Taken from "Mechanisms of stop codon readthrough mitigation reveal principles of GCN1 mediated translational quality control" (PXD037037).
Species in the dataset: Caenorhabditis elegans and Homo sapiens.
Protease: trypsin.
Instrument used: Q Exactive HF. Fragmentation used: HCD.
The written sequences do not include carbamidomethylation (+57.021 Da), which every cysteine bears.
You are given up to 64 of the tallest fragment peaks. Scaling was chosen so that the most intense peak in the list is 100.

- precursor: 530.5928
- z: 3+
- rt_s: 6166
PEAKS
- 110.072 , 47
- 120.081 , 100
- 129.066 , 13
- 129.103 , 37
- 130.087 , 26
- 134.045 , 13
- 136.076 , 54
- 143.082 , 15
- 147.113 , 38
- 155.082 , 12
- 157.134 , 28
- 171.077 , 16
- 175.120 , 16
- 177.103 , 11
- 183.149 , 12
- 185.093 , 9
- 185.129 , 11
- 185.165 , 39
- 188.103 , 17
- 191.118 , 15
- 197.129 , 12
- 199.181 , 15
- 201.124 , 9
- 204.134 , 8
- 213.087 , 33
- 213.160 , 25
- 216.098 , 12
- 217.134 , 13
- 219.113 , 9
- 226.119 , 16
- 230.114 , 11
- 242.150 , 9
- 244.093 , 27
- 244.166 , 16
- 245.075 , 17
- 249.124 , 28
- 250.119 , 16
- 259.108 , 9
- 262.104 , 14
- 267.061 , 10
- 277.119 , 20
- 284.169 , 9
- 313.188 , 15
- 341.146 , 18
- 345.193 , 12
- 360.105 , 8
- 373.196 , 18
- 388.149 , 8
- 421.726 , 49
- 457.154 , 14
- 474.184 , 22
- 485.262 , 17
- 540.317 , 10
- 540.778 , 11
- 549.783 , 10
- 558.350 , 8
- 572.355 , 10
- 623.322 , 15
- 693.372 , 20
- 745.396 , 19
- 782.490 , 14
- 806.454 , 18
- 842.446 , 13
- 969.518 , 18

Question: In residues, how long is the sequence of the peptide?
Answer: Residue count: 12.

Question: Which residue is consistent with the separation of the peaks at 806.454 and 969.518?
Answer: They sit 163.064 apart, and that matches tyrosine (Y) (residue mass 163.063).

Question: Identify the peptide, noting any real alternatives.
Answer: NTEFEYLQRFDK
Probability: 99%
Next best: none close

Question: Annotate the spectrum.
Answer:
mz,ion
120.081,F immonium
129.103,y1-18
130.087,y1-17
136.076,Y immonium
147.113,y1
188.103,a2
216.098,b2
485.262,y7(2+)
540.778,y8-18(2+)
549.783,y8(2+)
623.322,y9(2+)
693.372,y5
806.454,y6
969.518,y7

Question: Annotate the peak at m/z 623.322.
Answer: m/z 623.322 is due to y9(2+), that is, the last 9 residues (FEYLQRFDK), charge 2+.

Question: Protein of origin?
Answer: NADH dehydrogenase [ubiquinone] 1 alpha subcomplex subunit 7 (ndua-7, O02267, Caenorhabditis elegans), residues 152 to 163.

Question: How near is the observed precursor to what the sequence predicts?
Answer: We calculate m/z 530.5913, so the error is +2.8 ppm.